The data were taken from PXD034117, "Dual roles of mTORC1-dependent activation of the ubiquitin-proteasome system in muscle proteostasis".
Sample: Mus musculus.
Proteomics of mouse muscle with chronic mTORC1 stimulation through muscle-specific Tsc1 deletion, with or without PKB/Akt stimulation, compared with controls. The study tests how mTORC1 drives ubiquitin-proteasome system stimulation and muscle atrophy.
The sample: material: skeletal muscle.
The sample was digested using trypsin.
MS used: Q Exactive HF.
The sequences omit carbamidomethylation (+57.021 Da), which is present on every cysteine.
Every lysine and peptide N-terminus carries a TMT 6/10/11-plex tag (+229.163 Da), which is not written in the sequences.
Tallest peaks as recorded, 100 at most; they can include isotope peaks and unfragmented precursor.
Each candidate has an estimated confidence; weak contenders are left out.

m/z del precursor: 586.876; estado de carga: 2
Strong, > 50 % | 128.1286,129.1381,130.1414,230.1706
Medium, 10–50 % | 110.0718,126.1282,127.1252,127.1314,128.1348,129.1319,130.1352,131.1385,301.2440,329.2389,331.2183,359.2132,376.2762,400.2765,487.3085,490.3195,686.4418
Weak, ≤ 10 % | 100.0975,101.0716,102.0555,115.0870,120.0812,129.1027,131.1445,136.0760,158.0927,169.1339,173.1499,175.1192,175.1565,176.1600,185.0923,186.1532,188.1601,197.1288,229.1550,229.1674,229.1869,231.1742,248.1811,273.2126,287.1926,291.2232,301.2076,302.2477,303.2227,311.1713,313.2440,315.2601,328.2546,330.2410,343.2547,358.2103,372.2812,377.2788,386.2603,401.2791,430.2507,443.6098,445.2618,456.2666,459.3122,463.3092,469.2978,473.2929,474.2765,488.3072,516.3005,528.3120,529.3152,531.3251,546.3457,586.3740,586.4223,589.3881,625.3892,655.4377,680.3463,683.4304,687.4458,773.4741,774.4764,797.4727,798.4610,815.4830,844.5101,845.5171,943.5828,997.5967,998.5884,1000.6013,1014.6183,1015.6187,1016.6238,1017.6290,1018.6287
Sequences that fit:
1. VASPVNK (prob. 0.99)
Monoisotopic mass: 1171.7331 Da; Cleavages seen: 6 of 6; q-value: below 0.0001; From protein: TBC1 domain family member 4 (Tbc1d4, Q8BYJ6); Location: 787-793; Neutral mass: 1171.737 Da; Residues the ladder does not order: none
Fragment ions: {"376.28": "y1", "490.32": "y2", "589.39": "y3", "686.44": "y4", "773.47": "y5", "844.51": "y6", "329.24": "b1", "400.28": "b2", "487.31": "b3", "683.43": "b5", "797.47": "b6", "473.29": "y2-NH3", "469.30": "b3-H2O", "301.24": "a1", "372.28": "a2", "459.31": "a3", "655.44": "a5", "311.17": "internal PVN", "230.17": "cleaved tag", "126.13": "reporter ion", "127.13": "reporter ion", "127.13": "reporter ion", "128.13": "reporter ion", "128.13": "reporter ion", "129.13": "reporter ion", "129.14": "reporter ion", "130.14": "reporter ion", "130.14": "reporter ion", "131.14": "reporter ion", "131.14": "reporter ion", "231.17": "cleaved tag iso1", "302.25": "a1 iso1", "330.24": "b1 iso1", "377.28": "y1 iso1", "401.28": "b2 iso1", "488.31": "b3 iso1", "687.45": "y4 iso1", "774.48": "y5 iso1", "845.52": "y6 iso1"}